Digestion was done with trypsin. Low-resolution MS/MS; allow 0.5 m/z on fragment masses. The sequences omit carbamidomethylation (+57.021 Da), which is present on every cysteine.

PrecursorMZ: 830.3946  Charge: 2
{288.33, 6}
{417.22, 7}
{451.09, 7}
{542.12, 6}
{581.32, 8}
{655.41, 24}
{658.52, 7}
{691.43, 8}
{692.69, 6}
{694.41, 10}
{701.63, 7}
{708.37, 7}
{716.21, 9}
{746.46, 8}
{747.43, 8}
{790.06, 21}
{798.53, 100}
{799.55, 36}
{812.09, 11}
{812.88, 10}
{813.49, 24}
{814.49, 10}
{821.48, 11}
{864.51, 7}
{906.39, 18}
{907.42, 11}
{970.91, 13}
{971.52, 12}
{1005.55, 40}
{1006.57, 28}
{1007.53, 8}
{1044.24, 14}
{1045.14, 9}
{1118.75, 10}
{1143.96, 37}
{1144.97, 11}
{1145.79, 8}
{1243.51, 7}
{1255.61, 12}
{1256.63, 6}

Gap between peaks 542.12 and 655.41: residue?
Observed difference: 113.29. Matching residue: leucine or isoleucine (L/I). Residue mass: 113.08.

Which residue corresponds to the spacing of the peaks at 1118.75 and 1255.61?
The observed gap, 136.86, agrees with the residue mass of histidine (H), 137.06.

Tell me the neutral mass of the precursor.
Computed: 1658.775 Da. Method: (m/z − 1.00728) × 2.

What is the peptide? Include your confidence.
M[+15.9949]QEHIVCLTDEIR
Est. probability: 0.99

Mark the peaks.
* 288.33 = y2
* 417.22 = y3
* 746.46 = y6
* 906.39 = y7
* 1005.55 = y8
* 1118.75 = y9
* 1255.61 = y10
* 542.12 = b4
* 655.41 = b5
* 1243.51 = b10
* 821.48 = parent-H2O 2+
* 907.42 = y7 iso1
* 1006.57 = y8 iso1
* 1256.63 = y10 iso1

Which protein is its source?
Centrosomal protein of 97 kDa (CEP97, Q8IW35), residues 593 to 605.

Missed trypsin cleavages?
Zero missed sites.

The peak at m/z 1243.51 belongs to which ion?
The signal at m/z 1243.51 corresponds to b10, namely the first 10 residues (MQEHIVCLTD), charge 1+.

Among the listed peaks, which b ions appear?
b4, b5 and b10.